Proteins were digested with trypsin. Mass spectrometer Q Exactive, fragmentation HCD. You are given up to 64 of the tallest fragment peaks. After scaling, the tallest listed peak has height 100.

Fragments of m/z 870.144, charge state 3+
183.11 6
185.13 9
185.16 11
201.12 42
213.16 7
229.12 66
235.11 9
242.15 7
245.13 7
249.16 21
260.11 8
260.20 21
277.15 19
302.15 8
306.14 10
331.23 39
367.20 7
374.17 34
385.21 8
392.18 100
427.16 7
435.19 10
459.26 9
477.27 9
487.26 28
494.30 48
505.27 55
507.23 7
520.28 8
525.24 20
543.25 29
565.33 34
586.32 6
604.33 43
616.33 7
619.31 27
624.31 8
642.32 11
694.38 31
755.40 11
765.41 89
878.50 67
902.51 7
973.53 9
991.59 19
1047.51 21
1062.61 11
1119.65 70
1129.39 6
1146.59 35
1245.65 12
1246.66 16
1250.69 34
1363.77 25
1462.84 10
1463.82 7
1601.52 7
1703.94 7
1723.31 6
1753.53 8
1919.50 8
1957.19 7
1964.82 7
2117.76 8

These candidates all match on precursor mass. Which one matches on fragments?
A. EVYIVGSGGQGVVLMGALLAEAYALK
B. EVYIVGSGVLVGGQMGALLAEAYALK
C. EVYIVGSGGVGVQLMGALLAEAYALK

The answer is A. For the b and y ions, the match counts are 21 for A, 16 for B and 18 for C.

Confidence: 99%
Fragment ions: 260.20 = y2, 331.23 = y3, 494.30 = y4, 565.33 = y5, 694.38 = y6, 765.41 = y7, 878.50 = y8, 991.59 = y9, 1062.61 = y10, 1119.65 = y11, 1250.69 = y12, 1363.77 = y13, 1462.84 = y14, 902.51 = y18^2, 229.12 = b2, 392.18 = b3, 505.27 = b4, 604.33 = b5, 1047.51 = b11, 1146.59 = b12, 1245.65 = b13, 477.27 = y4-NH3, 374.17 = b3-H2O, 487.26 = b4-H2O, 586.32 = b5-H2O, 201.12 = a2, 185.13 = internal AL, 185.16 = internal IV-CO, 213.16 = internal IV, 235.11 = internal AY, 242.15 = internal GAL, 245.13 = internal LM, 249.16 = internal YI-CO, 260.11 = internal MGA, 277.15 = internal YI, 302.15 = internal LMG, 306.14 = internal AYA, 385.21 = internal LAEA, 435.19 = internal AEAY, 1246.66 = b13 M+1